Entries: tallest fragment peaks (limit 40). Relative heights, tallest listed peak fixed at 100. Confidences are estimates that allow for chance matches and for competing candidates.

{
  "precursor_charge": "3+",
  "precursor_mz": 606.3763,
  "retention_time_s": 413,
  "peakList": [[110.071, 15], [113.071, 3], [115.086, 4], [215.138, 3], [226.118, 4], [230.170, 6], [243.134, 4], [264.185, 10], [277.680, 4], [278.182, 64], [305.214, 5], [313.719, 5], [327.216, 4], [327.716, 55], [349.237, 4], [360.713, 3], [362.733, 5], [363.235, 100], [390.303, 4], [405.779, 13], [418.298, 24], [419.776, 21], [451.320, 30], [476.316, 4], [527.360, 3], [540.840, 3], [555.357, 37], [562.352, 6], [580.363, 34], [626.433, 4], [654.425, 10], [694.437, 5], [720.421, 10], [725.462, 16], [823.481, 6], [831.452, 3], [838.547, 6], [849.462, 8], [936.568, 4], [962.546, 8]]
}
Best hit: (+304.21)-LHVAILER(+0.98)EK(+304.21)
Confidence in the match: very likely
Lower-ranked matches: none found
Mods: a TMTpro tag on the N-terminus, citrullination on R8 and a TMTpro tag on K10; Formula: C70[13C]14H143N17[15N]4O22; Precursor mass error: +0.2 ppm; Backbone bonds with an ion: 9 of 9; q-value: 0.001; Source protein: Plectin (PLEC, Q15149); Stretches of unproven order: none
Explained peaks:
110.071 imm H
215.138 int. LE-CO
243.134 int. LE
278.182 b2++
305.214 cleaved tag
327.716 b3++
360.713 y3-NH3++
363.235 b4++
390.303 a1
418.298 b1
419.776 b5++
451.320 y1
476.316 b6++
527.360 a2
540.840 b7++
555.357 b2
562.352 y2-H2O
580.363 y2
626.433 a3
654.425 b3
720.421 y3-NH3
725.462 b4
838.547 b5
849.462 y4-NH3
962.546 y5-NH3

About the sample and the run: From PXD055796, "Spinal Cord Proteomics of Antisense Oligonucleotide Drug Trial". This sample is of Homo sapiens origin. Experimental condition: run type: fraction series; material: spinal cord tissue; extract: high-pH reversed-phase peptide fraction; fraction: 05. The proteins were cleaved with trypsin. Measured on Orbitrap Astral (HCD).